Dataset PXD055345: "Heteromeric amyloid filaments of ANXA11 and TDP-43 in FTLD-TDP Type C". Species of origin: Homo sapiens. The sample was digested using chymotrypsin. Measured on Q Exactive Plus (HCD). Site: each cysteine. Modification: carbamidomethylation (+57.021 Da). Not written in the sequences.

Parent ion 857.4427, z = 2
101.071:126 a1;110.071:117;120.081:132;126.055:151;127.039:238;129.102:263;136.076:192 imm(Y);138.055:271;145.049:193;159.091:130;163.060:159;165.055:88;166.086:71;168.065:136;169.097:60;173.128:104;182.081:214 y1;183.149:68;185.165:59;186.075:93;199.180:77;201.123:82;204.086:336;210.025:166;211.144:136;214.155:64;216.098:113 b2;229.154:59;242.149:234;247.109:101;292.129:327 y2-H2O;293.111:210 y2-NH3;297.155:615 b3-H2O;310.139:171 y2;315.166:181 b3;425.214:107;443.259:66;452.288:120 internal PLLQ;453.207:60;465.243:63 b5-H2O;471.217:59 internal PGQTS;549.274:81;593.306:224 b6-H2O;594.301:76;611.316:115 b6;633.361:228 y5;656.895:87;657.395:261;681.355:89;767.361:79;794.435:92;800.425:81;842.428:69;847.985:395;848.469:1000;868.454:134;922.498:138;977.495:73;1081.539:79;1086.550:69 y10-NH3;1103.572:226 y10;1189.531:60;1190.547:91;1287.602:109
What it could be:
- QSVPAQPGQTSPLLQY [90%]
PTMs: none | Monoisotopic mass: 1712.8733 Da | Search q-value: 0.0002 | Protein: Clathrin heavy chain 1 (CLTC, Q00610) | Residues: 402-417 | Residues whose order the peaks leave open: Q1-S2, P4-Q6, P7-S11, P12-L14